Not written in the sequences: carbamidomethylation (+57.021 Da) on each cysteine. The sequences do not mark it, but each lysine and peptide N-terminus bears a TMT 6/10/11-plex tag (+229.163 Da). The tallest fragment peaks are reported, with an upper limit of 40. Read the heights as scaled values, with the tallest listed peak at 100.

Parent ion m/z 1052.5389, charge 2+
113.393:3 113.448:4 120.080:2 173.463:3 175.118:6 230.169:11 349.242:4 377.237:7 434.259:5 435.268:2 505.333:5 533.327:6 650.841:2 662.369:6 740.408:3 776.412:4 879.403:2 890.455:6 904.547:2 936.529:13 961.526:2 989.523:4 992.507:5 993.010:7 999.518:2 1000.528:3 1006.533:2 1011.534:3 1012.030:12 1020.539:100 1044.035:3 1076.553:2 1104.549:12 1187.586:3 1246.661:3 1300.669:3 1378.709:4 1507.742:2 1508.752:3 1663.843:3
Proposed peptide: FGVENNVDM(ox)IFASFIR, 0.99
Molecular formula: C93[13C]4H147N22[15N]O27S | Precursor mass error: -1.4 ppm | Matched intensity: 81% | Backbone bonds with an ion: 11 of 15 | Protein's organism: Chaetomium thermophilum | Observed mass: 2103.063 Da | Stretches of unproven order: M9-I10, F11-S13, F14-I15
Peak annotations: [(120.08, "imm F"), (175.12, "y1"), (230.17, "cleaved tag"), (349.24, "a1"), (377.24, "b1"), (434.26, "b2"), (435.27, "y3"), (505.33, "a3"), (533.33, "b3"), (662.37, "b4"), (740.41, "y6"), (776.41, "b5"), (890.46, "b6"), (936.53, "y8-CH4SO"), (961.53, "a7"), (989.52, "b7"), (1000.53, "y8"), (1020.54, "p-CH4SO 2+"), (1076.55, "a8"), (1104.55, "b8"), (1187.59, "b9-CH4SO"), (1300.67, "b10-CH4SO"), (1378.71, "y12-CH4SO"), (1507.74, "y13-CH4SO"), (1508.75, "y13-CH4SO iso1"), (1663.84, "y15-CH4SO")]

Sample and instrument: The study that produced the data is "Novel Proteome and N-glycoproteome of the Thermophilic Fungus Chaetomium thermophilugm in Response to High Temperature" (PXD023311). Biological source: Thermochaetoides thermophila. Sample details: strain: CGMCC 3.17990; material: mycelium; medium: CCM medium; time: 3 days growth; temperature: 30, 50 and 55 °C mixed in one TMT set; fraction: 1. The enzyme used for digestion was trypsin. Acquisition details: instrument Q Exactive Plus, fragmentation HCD.